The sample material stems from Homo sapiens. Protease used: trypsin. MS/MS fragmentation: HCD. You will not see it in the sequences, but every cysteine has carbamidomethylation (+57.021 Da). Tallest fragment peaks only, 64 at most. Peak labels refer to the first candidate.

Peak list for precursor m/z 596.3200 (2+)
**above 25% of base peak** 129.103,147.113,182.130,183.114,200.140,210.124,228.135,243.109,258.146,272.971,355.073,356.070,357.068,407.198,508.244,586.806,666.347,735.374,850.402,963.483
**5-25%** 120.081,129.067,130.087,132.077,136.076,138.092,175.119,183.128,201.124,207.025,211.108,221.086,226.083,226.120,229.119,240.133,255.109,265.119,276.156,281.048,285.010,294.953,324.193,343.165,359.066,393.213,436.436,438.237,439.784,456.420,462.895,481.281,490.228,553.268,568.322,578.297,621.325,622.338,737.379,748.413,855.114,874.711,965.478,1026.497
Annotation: no assignments
Peptide matches: none found